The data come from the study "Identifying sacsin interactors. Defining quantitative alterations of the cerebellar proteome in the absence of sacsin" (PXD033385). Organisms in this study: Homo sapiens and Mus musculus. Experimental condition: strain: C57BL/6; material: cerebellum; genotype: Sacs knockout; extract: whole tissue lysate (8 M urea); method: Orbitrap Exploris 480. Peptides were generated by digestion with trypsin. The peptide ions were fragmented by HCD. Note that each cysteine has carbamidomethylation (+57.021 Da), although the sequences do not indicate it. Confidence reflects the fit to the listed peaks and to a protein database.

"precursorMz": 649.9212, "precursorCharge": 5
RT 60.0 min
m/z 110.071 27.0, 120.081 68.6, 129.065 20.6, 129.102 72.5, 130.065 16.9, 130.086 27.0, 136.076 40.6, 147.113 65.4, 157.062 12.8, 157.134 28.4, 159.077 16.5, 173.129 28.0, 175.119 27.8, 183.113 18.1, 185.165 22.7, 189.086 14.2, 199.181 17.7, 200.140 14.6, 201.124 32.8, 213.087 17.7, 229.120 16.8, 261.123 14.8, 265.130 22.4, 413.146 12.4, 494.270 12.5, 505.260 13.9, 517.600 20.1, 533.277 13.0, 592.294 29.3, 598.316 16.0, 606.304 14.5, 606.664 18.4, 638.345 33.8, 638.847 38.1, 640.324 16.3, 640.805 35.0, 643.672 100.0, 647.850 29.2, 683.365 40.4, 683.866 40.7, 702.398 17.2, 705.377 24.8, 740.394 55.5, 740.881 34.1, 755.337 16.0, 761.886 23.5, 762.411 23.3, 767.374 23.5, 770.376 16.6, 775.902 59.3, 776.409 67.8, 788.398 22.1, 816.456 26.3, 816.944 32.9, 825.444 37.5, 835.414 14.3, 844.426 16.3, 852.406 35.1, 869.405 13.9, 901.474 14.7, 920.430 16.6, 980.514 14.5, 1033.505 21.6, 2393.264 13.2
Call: KPRPTRAEGSDVANAVLDGADCIM(+15.99)LSGETAK [very likely]
Mods: oxidation on M24
Precursor error: -3.7 ppm
Matched intensity: 41%
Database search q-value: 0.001
Residues the ladder does not order: K1-D11, L17-I23, G27-A30
Explained peaks: 147.113 -> y1; 505.260 -> y5; 592.294 -> y6; 705.377 -> y7; 852.406 -> y8; 598.316 -> b11²⁺; 647.850 -> b12²⁺; 683.365 -> b13²⁺; 740.394 -> b14²⁺; 775.902 -> b15²⁺; 517.600 -> b15³⁺; 825.444 -> b16²⁺; 129.102 -> y1-H2O; 130.086 -> y1-NH3; 200.140 -> y2-H2O; 201.124 -> y2-NH3; 638.847 -> b12-H2O²⁺; 683.866 -> b13²⁺ 13C; 776.409 -> b15²⁺ 13C